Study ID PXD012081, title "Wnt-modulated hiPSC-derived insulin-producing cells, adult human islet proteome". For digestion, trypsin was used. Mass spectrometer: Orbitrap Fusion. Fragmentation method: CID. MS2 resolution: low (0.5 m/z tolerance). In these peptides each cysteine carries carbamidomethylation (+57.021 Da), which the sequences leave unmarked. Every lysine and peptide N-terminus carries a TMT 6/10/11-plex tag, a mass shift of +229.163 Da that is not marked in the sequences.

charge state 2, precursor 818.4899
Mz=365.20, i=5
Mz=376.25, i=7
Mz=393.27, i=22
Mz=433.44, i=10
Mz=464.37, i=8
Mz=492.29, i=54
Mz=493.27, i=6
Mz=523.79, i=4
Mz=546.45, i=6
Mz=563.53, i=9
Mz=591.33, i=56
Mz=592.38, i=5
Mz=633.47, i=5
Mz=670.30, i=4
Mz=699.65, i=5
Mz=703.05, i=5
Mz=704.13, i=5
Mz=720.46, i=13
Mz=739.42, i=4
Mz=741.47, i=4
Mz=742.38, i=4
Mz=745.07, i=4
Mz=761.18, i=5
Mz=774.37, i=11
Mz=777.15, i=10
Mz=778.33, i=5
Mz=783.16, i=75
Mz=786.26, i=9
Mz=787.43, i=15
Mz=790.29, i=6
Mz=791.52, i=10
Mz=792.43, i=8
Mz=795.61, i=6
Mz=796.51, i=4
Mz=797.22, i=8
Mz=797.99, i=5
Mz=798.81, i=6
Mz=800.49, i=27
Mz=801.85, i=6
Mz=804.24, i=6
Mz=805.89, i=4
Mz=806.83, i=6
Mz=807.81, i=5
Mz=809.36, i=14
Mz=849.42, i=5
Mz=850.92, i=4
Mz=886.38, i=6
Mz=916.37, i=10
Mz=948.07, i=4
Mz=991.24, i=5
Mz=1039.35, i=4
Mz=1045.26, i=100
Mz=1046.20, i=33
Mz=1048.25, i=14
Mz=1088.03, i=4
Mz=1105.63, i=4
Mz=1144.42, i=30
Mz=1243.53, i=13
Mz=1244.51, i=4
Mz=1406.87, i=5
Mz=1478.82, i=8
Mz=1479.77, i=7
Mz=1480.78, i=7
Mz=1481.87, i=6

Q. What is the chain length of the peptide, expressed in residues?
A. The peptide is 11 residues long.

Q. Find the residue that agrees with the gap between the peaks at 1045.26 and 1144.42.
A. Here the gap is 99.16, a match for valine (V) with its residue mass of 99.07.

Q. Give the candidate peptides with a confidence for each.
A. YVVPVESSLGK
Confidence: 0.99

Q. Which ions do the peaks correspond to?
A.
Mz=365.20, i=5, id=a1
Mz=376.25, i=7, id=y1
Mz=393.27, i=22, id=b1
Mz=433.44, i=10, id=y2
Mz=464.37, i=8, id=a2
Mz=492.29, i=54, id=b2
Mz=493.27, i=6, id=b2 M+1
Mz=523.79, i=4, id=n/a
Mz=546.45, i=6, id=y3
Mz=563.53, i=9, id=a3
Mz=591.33, i=56, id=b3
Mz=592.38, i=5, id=b3 M+1
Mz=633.47, i=5, id=y4
Mz=670.30, i=4, id=b4-H2O
Mz=699.65, i=5, id=n/a
Mz=703.05, i=5, id=n/a
Mz=704.13, i=5, id=n/a
Mz=720.46, i=13, id=y5
Mz=739.42, i=4, id=n/a
Mz=741.47, i=4, id=n/a
Mz=742.38, i=4, id=n/a
Mz=745.07, i=4, id=n/a
Mz=761.18, i=5, id=n/a
Mz=774.37, i=11, id=n/a
Mz=777.15, i=10, id=n/a
Mz=778.33, i=5, id=n/a
Mz=783.16, i=75, id=n/a
Mz=786.26, i=9, id=n/a
Mz=787.43, i=15, id=b5
Mz=790.29, i=6, id=n/a
Mz=791.52, i=10, id=n/a
Mz=792.43, i=8, id=n/a
Mz=795.61, i=6, id=n/a
Mz=796.51, i=4, id=n/a
Mz=797.22, i=8, id=n/a
Mz=797.99, i=5, id=n/a
Mz=798.81, i=6, id=n/a
Mz=800.49, i=27, id=n/a
Mz=801.85, i=6, id=n/a
Mz=804.24, i=6, id=n/a
Mz=805.89, i=4, id=n/a
Mz=806.83, i=6, id=n/a
Mz=807.81, i=5, id=n/a
Mz=809.36, i=14, id=precursor-H2O++
Mz=849.42, i=5, id=y6
Mz=850.92, i=4, id=n/a
Mz=886.38, i=6, id=n/a
Mz=916.37, i=10, id=b6
Mz=948.07, i=4, id=n/a
Mz=991.24, i=5, id=n/a
Mz=1039.35, i=4, id=n/a
Mz=1045.26, i=100, id=y8
Mz=1046.20, i=33, id=y8 M+1
Mz=1048.25, i=14, id=n/a
Mz=1088.03, i=4, id=n/a
Mz=1105.63, i=4, id=n/a
Mz=1144.42, i=30, id=y9
Mz=1243.53, i=13, id=y10
Mz=1244.51, i=4, id=y10 M+1
Mz=1406.87, i=5, id=n/a
Mz=1478.82, i=8, id=n/a
Mz=1479.77, i=7, id=n/a
Mz=1480.78, i=7, id=n/a
Mz=1481.87, i=6, id=n/a

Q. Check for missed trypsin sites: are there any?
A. No missed cleavages.

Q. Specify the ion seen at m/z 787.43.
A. m/z 787.43: b5, the first 5 residues (YVVPV), charge 1+.

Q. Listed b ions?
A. b1, b2, b3, b5 and b6.